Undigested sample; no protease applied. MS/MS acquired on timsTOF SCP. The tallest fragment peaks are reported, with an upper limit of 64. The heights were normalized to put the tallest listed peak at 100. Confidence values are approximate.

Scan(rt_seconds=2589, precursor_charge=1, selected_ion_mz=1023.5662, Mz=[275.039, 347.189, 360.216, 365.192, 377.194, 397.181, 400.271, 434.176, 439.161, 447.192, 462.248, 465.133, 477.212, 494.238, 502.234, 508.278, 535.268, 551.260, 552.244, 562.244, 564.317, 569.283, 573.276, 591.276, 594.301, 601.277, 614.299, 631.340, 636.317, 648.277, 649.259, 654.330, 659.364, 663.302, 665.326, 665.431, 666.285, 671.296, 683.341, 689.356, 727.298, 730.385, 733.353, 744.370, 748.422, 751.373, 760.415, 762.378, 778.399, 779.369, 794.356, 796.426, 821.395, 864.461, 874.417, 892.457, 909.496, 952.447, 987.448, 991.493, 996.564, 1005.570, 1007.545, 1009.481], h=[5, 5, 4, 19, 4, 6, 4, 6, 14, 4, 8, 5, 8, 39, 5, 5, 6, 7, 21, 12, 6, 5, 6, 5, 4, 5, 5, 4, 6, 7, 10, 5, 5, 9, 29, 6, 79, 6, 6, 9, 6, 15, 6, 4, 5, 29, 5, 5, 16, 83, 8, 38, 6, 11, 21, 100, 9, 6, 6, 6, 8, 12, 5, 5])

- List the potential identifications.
  NLHEGDIIL
Posterior probability: 99%

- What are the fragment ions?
  b8 (892.457), b7 (779.369), b6 (666.285), b4 (494.238), y7 (796.426), a7 (751.373), b3 (365.192), y7-18 (778.399), int. HEGD (439.161), a8 (864.461), b6-17 (649.259), y8 (909.496), b4-17 (477.212), b5 (551.260), b6-18 (648.277), y6 (659.364)